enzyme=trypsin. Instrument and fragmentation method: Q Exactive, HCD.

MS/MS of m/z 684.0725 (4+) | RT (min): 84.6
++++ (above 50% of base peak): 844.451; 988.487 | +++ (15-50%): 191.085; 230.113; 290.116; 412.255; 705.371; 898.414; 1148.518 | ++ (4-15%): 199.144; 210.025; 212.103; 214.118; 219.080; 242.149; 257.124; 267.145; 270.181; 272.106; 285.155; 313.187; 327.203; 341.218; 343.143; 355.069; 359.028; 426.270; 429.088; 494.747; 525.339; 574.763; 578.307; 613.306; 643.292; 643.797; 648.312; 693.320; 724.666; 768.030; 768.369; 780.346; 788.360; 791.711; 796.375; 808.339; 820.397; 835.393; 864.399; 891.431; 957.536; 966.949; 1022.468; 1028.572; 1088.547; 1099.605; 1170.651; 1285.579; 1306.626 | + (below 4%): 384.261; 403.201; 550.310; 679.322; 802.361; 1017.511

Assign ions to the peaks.
internal SM-CO: 191.085
b3-H2O: 212.103
internal SM: 219.080
b3: 230.113
internal LQ: 242.149
internal QQ: 257.124
internal ASM-H2O: 272.106
internal ASM: 290.116
internal ALQ: 313.187
b4-H2O: 343.143
internal SMAL: 403.201
y9++: 494.747
y10++: 574.763
y11++: 643.292
y11++ M+1: 643.797
internal PDINAH: 648.312
y6: 705.371
y20+++: 768.030
y20+++ M+1: 768.369
y21+++: 791.711
y7: 820.397
y22+++: 835.393
y23+++: 864.399
y8: 891.431
y16++: 898.414
y17++: 966.949
y9: 988.487
y18-NH3++: 1022.468
y10: 1148.518
y11: 1285.579

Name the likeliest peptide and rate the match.
AASMALQQHPDINAHC[+57.0215]PADC[+57.0215]SALVR
Match probability: 0.99
Looks chimeric with: VVAAAIPETGVSVR/2 at m/z 684.90, with b2 199.144, b3 270.181, b4 341.218, b5 412.255, b6 525.339, y8 844.451, y9 957.536, y10 1028.572, y11 1099.605, y12 1170.651